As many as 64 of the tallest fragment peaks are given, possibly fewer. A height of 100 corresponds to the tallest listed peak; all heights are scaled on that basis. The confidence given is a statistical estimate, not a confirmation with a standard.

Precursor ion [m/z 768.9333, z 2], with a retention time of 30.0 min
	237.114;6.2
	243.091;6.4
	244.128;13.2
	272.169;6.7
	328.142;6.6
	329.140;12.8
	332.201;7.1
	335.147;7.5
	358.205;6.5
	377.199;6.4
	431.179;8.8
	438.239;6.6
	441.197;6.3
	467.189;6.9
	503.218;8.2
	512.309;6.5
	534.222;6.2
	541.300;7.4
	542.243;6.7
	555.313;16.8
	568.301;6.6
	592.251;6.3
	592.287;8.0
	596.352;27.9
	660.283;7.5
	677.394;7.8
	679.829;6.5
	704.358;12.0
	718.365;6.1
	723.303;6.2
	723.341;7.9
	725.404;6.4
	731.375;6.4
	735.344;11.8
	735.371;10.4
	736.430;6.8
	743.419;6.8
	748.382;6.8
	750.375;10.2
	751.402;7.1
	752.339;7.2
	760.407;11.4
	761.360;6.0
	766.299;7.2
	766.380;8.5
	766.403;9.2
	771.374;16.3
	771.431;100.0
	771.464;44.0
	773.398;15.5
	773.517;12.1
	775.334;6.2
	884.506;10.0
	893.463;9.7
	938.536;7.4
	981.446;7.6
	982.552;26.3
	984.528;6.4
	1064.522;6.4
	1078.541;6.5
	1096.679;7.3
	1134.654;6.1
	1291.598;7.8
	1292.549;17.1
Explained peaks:
mz,ion
982.55,y10
555.31,b5
760.41,precursor-NH3 2+
743.42,y7
377.20,y3
Rank 1: PVETKPAAPVVAETK
ID confidence: very weak, 30%
Other contenders: none found
Observed mass: 1535.852 Da

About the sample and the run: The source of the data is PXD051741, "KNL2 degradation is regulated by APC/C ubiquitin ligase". Sample organism: Arabidopsis thaliana. Sample details: extract: IgG bead affinity purification, in-gel tryptic digest. The proteins had been digested by trypsin. Measured on maXis.